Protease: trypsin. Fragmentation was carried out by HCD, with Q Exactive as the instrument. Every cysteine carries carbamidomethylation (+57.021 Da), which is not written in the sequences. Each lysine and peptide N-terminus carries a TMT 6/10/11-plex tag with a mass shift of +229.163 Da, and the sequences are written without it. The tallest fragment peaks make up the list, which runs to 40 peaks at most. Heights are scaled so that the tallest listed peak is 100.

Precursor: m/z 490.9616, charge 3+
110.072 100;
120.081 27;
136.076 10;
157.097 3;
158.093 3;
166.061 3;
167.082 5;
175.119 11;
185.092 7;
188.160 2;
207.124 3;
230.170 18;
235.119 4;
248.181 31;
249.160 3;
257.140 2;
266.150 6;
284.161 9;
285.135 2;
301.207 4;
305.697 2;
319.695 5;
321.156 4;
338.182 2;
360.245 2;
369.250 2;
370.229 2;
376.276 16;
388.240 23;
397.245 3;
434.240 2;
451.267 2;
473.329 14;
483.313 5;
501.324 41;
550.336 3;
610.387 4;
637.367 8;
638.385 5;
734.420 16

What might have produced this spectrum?
ASLHVPSVLYR (confident)

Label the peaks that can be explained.
110.072	imm. H
501.324	b3
388.240	b2
230.170	cleaved tag
734.420	y6
473.329	a3
175.119	y1
136.076	imm. Y
284.161	internal-VPS
637.367	y5
185.092	internal-PS
266.150	internal-VPS-H2O
319.695	b4^2
638.385	b4
483.313	b3-H2O
167.082	internal-PS-H2O
321.156	y2-NH3
610.387	a4
301.207	b1
550.336	y4
158.093	y1-NH3
157.097	internal-PS-CO
397.245	internal-PSVL
451.267	y3
434.240	y3-NH3
360.245	a2
338.182	y2
370.229	b2-H2O

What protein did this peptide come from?
High molecular weight rhoptry protein 3 (RhopH3, B0M0W2), residues 539 to 549 (not unique: other genes encoding it, 1).

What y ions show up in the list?
y1, y2, y3, y4, y5 and y6.

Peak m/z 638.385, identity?
Peak m/z 638.385 -> b4: the first 4 residues (ASLH), charge 1+.